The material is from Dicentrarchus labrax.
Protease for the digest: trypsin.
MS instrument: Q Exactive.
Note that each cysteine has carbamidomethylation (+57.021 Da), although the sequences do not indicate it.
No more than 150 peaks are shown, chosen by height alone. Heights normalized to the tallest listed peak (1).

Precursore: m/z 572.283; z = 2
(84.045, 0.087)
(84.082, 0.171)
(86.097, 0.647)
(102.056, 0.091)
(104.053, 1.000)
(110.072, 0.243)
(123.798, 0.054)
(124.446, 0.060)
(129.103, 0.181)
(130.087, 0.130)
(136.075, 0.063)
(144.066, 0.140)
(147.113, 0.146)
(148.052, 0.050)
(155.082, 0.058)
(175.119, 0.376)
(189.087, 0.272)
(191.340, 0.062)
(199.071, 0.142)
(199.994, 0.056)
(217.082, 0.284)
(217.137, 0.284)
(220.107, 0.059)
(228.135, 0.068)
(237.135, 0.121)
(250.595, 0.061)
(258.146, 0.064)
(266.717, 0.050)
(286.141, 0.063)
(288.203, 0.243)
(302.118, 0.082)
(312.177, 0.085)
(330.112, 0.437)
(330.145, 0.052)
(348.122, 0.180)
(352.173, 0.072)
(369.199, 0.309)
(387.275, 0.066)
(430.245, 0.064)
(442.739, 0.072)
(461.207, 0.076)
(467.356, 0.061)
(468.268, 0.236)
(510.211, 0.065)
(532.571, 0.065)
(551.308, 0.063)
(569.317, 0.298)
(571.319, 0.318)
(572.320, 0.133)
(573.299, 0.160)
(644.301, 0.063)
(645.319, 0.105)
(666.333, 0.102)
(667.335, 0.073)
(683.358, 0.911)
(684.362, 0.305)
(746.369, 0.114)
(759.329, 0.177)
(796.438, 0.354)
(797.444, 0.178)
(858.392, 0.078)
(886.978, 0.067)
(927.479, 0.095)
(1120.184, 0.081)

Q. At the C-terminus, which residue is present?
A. Arginine (R)

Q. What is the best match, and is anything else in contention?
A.
* DTMINTVGHR, probability 0.99

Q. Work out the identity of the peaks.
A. 175.119 = y1, 312.177 = y2, 369.199 = y3, 468.268 = y4, 569.317 = y5, 683.358 = y6, 796.438 = y7, 927.479 = y8, 217.082 = b2, 348.122 = b3, 461.207 = b4, 352.173 = y3-17, 551.308 = y5-18, 666.333 = y6-17, 199.071 = b2-18, 330.112 = b3-18, 189.087 = a2, 228.135 = internal IN, 258.146 = internal TVG, 86.097 = immonium L/I, 104.053 = immonium M, 110.072 = immonium H, 667.335 = y6-17 iso1, 684.362 = y6 iso1, 797.444 = y7 iso1

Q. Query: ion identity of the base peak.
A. m/z 104.053: immonium M, the immonium ion of methionine.

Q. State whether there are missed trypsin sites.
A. Missed cleavages: none.

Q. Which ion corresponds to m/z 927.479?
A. Identity of m/z 927.479: y8 - the last 8 residues (MINTVGHR), charge 1+.

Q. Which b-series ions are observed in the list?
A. b2, b3 and b4.